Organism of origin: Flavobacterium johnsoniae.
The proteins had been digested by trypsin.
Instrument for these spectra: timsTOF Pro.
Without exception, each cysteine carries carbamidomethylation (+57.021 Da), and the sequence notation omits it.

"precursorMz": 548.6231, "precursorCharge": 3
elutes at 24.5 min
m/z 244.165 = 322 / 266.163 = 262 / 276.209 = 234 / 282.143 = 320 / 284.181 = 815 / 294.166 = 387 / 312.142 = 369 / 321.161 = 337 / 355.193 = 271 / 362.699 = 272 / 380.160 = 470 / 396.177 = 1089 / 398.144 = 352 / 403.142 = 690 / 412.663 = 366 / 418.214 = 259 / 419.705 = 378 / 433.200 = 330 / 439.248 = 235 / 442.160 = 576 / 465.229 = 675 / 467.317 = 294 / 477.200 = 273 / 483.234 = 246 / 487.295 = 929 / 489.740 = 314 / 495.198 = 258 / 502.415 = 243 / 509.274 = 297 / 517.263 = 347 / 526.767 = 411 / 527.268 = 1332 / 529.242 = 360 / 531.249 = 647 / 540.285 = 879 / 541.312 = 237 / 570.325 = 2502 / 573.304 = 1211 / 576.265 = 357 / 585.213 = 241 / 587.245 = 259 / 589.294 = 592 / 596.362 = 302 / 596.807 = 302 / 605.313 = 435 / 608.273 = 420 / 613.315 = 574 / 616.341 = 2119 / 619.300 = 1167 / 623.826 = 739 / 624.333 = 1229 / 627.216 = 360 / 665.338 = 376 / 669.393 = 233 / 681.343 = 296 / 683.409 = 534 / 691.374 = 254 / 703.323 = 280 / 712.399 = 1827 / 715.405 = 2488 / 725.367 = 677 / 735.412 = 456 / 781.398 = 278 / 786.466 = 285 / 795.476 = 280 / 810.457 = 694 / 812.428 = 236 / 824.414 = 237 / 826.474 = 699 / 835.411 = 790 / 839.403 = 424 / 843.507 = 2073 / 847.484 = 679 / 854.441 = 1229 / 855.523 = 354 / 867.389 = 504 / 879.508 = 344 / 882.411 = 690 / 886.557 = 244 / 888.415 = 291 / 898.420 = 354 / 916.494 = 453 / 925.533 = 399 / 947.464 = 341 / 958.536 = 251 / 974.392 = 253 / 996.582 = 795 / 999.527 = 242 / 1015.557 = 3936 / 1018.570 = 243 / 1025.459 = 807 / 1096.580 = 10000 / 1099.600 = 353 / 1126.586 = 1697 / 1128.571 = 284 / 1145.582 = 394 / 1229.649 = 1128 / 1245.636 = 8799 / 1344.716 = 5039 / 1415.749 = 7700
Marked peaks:
y4: 487.30
y5 +E: 616.34
y6 +V: 715.41
y7 +K: 843.51
y8 +D: 958.54
y9 +G: 1015.56
y11 +TE: 1245.64
y12 +V: 1344.72
y13 +A: 1415.75
b9²⁺: 465.23
y7-NH3: 826.47
y10-H2O: 1126.59
b3-H2O: 282.14
Best match: EVAVTEGDKVEAQIR
Confidence: 99%
Mods: none
Calculated monoisotopic mass: 1642.8526 Da
Mass error: -3.1 ppm
Share of listed intensity explained: 41%
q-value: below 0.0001
Protein: L-arabinose isomerase (araA, A5FKW3)
Order not fixed by the main ion series: E1-V2, T5-E6, A12-R15